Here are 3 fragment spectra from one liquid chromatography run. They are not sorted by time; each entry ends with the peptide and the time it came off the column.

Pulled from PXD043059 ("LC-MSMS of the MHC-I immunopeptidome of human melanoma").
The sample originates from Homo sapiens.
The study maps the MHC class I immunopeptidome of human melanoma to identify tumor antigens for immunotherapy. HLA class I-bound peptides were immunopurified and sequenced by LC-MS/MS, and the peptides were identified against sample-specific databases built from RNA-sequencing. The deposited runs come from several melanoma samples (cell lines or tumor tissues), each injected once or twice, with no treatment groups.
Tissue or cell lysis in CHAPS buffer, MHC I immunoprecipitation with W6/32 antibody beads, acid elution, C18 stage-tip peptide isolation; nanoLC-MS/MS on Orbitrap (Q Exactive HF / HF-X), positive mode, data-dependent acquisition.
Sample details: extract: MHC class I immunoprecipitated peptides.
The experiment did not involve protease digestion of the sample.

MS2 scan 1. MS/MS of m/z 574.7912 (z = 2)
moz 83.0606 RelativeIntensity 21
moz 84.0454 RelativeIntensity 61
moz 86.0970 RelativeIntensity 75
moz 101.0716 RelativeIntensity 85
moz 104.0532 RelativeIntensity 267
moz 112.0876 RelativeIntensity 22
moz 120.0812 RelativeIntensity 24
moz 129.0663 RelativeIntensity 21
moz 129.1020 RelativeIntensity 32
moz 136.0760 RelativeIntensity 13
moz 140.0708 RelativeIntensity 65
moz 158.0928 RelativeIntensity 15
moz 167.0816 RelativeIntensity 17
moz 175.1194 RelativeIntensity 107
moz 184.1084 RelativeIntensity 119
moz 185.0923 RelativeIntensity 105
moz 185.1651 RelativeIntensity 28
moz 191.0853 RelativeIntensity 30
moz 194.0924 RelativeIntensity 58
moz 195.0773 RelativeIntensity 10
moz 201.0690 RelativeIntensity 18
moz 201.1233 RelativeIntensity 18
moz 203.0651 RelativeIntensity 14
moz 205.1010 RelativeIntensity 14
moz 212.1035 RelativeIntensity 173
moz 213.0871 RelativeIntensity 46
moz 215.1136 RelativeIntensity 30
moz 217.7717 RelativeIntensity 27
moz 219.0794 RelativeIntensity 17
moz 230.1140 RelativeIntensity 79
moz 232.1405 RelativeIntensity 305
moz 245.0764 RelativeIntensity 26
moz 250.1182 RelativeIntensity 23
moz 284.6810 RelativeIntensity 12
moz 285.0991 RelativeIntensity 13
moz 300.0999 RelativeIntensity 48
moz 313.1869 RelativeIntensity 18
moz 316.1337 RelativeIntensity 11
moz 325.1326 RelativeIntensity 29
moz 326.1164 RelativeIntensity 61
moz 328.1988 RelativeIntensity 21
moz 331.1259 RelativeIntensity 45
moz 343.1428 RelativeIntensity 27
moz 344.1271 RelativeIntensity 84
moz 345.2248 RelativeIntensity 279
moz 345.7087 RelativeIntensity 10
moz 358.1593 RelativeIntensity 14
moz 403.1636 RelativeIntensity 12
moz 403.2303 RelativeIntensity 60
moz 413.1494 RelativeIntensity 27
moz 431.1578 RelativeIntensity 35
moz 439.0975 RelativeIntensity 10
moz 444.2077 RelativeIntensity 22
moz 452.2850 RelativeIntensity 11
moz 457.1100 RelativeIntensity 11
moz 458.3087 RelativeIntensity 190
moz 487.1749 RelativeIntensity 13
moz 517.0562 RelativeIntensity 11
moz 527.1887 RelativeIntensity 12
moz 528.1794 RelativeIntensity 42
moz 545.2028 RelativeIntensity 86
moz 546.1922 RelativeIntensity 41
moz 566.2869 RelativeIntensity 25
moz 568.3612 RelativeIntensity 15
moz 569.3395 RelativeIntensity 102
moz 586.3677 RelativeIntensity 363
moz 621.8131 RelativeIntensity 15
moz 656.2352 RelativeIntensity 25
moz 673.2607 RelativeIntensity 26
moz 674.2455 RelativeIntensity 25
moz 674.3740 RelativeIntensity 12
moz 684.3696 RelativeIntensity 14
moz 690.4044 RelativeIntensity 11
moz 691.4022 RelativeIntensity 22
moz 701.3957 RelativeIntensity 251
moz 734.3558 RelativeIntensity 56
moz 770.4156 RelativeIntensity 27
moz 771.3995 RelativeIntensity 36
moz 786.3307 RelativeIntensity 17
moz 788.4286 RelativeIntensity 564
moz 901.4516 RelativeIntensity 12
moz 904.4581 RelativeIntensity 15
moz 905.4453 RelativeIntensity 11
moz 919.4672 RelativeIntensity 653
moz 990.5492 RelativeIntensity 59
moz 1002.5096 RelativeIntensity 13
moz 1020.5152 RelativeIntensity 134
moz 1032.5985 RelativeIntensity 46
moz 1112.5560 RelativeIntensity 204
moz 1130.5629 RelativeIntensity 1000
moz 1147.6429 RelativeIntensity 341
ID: QTMSDQIIGR
Probability: 0.99
Also possible: nothing close
Fragment matches:
84.0454 imm(Q-NH3)
86.0970 imm(L/I)
101.0716 a1
104.0532 imm(M)
112.0876 imm(R-NH3)
158.0928 y1-NH3
175.1194 y1
191.0853 MS-CO internal
201.0690 MS-H2O internal
203.0651 SD internal
212.1035 b2-H2O
213.0871 b2-NH3
215.1136 y2-NH3
219.0794 MS internal
230.1140 b2
232.1405 y2
328.1988 y3-NH3
331.1259 SDQ internal
343.1428 b3-H2O
344.1271 b3-NH3
345.2248 y3
431.1578 b4-NH3
444.2077 SDQI internal
458.3087 y4
545.2028 b5-H2O
546.1922 b5-NH3
569.3395 y5-NH3
586.3677 y5
673.2607 b6-H2O
674.2455 b6-NH3
684.3696 y6-NH3
701.3957 y6
770.4156 y7-H2O
771.3995 y7-NH3
788.4286 y7
901.4516 y8-H2O
919.4672 y8
1002.5096 y9-H2O
1020.5152 y9
RT: 47.8 min

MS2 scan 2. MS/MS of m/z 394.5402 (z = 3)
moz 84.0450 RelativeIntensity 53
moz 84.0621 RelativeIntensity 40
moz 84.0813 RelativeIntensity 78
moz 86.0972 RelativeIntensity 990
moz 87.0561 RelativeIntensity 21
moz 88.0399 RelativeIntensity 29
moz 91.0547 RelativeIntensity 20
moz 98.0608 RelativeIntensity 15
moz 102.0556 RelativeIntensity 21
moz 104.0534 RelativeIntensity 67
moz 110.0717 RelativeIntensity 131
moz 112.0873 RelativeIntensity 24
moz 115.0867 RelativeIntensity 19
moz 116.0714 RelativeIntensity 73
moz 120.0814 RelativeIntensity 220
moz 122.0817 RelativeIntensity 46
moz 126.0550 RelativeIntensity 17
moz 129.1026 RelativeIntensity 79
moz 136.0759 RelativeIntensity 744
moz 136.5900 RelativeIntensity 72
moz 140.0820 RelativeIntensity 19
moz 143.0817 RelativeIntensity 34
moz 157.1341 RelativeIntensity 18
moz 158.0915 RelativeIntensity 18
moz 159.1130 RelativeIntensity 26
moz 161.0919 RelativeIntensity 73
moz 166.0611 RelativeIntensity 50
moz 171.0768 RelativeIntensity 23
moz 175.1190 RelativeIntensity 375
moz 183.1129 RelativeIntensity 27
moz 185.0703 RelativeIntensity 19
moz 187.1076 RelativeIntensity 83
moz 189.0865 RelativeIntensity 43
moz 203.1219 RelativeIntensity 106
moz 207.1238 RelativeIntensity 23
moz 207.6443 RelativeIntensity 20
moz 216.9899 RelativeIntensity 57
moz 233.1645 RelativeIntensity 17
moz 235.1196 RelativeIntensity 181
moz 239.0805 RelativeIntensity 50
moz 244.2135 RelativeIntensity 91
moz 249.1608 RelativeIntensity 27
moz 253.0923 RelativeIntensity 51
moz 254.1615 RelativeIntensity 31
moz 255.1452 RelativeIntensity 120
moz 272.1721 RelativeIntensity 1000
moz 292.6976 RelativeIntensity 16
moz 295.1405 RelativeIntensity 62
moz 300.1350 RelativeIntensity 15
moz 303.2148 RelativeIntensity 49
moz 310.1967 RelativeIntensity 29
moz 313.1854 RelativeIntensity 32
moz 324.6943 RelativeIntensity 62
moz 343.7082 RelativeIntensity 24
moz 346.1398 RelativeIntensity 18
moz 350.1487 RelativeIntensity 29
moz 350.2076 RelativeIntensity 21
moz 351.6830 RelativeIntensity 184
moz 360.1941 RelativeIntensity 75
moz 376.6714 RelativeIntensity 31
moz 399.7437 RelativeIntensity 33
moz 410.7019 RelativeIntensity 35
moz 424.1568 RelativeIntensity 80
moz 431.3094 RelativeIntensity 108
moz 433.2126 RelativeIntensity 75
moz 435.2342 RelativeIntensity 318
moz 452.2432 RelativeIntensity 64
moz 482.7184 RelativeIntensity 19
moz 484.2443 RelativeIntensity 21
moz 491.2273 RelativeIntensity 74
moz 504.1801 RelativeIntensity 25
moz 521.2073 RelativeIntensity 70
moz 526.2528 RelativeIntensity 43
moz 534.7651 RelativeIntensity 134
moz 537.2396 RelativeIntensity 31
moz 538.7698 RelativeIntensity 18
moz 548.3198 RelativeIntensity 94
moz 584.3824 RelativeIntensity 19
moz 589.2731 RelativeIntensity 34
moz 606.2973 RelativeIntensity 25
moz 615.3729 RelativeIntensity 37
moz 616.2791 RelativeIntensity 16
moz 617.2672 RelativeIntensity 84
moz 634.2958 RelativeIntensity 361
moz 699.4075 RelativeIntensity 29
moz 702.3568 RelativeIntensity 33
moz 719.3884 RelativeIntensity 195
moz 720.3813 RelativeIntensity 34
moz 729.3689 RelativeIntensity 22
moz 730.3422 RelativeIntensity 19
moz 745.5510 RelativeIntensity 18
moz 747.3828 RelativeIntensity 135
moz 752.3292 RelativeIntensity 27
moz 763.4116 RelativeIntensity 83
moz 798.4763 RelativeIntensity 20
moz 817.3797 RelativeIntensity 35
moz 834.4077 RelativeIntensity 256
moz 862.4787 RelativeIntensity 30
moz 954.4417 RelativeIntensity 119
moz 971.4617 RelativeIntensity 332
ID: IPHDGNLYPR
Probability: 0.99
Also possible: nothing close
Fragment matches:
86.0972 imm(L/I)
87.0561 imm(N)
88.0399 imm(D)
110.0717 imm(H)
112.0873 imm(R-NH3)
136.0759 imm(Y)
136.5900 y2++
158.0915 y1-NH3
175.1190 y1
207.1238 PH-CO internal
235.1196 PH internal
253.0923 HD internal
254.1615 y2-H2O
255.1452 y2-NH3
272.1721 y2
350.1487 PHD internal
351.6830 y6-NH3++
360.1941 y6++
424.1568 HDGN internal
435.2342 y3
521.2073 PHDGN internal
526.2528 y9-NH3++
534.7651 y9++
548.3198 y4
606.2973 a6
616.2791 b6-H2O
617.2672 b6-NH3
634.2958 b6
702.3568 y6-NH3
719.3884 y6
729.3689 b7-H2O
730.3422 b7-NH3
747.3828 b7
817.3797 y7-NH3
834.4077 y7
954.4417 y8-NH3
971.4617 y8
RT: 40.1 min

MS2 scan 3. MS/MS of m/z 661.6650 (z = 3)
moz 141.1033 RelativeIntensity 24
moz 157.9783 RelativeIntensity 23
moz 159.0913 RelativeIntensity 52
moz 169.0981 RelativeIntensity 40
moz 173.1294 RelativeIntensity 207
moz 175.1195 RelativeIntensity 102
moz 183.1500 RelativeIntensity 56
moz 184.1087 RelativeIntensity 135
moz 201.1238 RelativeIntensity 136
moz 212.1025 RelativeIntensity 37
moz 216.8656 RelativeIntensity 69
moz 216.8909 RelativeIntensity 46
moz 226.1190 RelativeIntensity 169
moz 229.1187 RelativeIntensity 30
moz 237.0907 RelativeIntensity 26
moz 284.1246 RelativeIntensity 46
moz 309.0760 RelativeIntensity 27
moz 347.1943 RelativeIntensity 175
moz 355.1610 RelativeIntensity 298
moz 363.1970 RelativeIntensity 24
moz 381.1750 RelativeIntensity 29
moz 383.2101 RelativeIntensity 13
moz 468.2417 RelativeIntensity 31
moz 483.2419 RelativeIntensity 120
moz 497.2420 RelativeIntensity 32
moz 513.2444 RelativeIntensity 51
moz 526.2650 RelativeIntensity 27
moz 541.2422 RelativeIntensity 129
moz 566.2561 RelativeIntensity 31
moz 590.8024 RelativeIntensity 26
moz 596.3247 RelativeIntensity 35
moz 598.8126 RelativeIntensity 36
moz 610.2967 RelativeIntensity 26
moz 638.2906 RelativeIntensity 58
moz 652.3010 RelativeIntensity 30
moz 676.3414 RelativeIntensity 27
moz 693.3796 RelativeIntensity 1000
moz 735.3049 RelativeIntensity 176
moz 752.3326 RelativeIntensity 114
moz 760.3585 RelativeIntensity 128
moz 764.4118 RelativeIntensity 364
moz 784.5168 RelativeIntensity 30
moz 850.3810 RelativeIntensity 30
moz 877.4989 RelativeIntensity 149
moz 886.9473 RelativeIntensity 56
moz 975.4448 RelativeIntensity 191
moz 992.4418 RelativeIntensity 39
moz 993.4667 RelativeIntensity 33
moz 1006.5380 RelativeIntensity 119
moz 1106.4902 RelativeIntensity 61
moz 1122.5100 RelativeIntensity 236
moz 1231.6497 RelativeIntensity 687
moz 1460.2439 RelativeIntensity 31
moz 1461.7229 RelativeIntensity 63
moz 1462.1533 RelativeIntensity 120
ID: NPPADAWPQELAPIGHNR
Probability: 0.99
Also possible: nothing close
Fragment matches:
141.1033 PA-CO internal
159.0913 imm(W)
169.0981 PA internal
175.1195 y1
184.1087 a2
212.1025 b2
226.1190 PQ internal
284.1246 PAD internal
347.1943 y6++
355.1610 PQE internal
381.1750 PPAD internal
468.2417 PQEL internal
483.2419 y4
541.2422 WPQE internal
566.2561 b6
596.3247 y5
638.2906 PPADAW internal
676.3414 y6-NH3
693.3796 y6
735.3049 b7-NH3
752.3326 b7
764.4118 y7
877.4989 y8
1006.5380 y9
1106.4902 b10
1231.6497 y11
RT: 69.8 min